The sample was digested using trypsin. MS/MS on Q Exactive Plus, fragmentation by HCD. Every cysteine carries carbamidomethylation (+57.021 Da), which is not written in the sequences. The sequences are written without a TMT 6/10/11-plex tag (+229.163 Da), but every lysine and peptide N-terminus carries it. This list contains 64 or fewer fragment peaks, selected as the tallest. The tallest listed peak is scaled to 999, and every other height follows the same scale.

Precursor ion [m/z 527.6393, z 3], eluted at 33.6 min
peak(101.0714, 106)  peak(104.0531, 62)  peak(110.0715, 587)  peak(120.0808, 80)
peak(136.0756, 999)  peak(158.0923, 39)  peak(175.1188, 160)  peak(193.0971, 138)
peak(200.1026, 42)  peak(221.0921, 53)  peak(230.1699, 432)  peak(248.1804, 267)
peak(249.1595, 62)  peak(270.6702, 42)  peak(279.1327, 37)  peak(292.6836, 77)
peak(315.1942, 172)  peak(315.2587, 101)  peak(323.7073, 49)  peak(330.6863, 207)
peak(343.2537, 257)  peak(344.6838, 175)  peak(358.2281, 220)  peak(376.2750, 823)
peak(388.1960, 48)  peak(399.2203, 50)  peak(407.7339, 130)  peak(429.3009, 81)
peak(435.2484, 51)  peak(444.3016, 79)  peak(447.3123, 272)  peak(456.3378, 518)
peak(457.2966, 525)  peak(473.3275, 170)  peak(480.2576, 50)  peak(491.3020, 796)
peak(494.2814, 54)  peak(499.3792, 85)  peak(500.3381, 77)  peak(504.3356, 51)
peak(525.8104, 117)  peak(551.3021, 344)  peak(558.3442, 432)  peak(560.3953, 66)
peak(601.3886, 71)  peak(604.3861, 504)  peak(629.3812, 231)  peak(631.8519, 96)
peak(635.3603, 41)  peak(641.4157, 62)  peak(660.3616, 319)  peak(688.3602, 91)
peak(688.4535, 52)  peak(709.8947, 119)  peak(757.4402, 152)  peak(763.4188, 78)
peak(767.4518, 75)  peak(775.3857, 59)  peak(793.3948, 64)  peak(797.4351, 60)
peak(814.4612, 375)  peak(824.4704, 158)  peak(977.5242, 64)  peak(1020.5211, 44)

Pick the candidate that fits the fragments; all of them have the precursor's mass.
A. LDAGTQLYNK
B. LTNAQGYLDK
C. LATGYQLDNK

B, i.e. LTNAQGYLDK. Tally of matched b and y ions: 2 for A, 12 for B and 2 for C.

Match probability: 99%
Matched peaks: {"imm Q": 101.0714, "imm Y": 136.0756, "GY-CO internal": 193.0971, "AQ internal": 200.1026, "GY internal": 221.0921, "whole tag": 230.1699, "a1": 315.2587, "b1": 343.2537, "y1": 376.2750, "b2": 444.3016, "y2": 491.3020, "b3": 558.3442, "a4": 601.3886, "y3": 604.3861, "b4": 629.3812, "b5": 757.4402, "y4": 767.4518, "b6-NH3": 797.4351, "b6": 814.4612, "y5": 824.4704, "b7": 977.5242}